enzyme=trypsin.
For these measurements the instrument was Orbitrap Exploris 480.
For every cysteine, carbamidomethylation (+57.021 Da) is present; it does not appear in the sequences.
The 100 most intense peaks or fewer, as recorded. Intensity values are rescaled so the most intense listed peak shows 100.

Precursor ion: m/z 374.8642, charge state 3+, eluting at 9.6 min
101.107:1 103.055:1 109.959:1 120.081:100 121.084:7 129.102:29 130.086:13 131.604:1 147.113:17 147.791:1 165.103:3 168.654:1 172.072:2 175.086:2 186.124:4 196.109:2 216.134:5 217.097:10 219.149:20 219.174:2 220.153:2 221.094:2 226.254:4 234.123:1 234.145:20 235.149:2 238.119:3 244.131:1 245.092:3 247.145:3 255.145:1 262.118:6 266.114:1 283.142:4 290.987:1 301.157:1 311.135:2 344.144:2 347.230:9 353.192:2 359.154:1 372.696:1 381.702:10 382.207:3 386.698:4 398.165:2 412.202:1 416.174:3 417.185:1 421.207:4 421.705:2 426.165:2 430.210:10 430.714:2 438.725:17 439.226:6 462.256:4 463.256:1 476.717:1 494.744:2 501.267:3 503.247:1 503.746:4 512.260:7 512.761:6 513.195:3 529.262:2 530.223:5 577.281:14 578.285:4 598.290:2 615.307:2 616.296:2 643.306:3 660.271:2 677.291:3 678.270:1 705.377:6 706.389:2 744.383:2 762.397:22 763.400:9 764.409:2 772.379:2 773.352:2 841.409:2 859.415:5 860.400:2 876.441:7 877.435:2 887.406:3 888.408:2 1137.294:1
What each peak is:
147.113: y1+ +K
234.145: y2+ +S
347.230: y3+ +I
462.256: y4+ +D
577.281: y5+ +D
705.377: y6+ +K
353.192: y6++
762.397: y7+ +G
381.702: y7++
876.441: y8+ +N
438.725: y8++
512.260: y9++ +F
247.145: b2+ +VF
129.102: y1-H2O+
130.086: y1-NH3+
216.134: y2-H2O+
744.383: y7-H2O+
372.696: y7-H2O++
859.415: y8-NH3+
430.210: y8-NH3++
503.247: y9-H2O++
503.746: y9-NH3++
219.149: a2+
172.072: int. NG
186.124: int. GK
234.123: int. FN-CO
244.131: int. KD
262.118: int. FN
344.144: int. DDI
359.154: int. KDD
416.174: int. GKDD
101.107: immonium K
120.081: immonium F
121.084: immonium F isotope
220.153: a2+ isotope
235.149: y2+ isotope
382.207: y7++ isotope
430.714: y8-NH3++ isotope
439.226: y8++ isotope
463.256: y4+ isotope
512.761: y9++ isotope
578.285: y5+ isotope
763.400: y7+ isotope
764.409: y7+ 2nd isotope
Possible peptides:
1. VFNGKDDISK | near certain
Modified residues: none
Theoretical neutral mass: 1121.5717 Da
Matched intensity: 78%
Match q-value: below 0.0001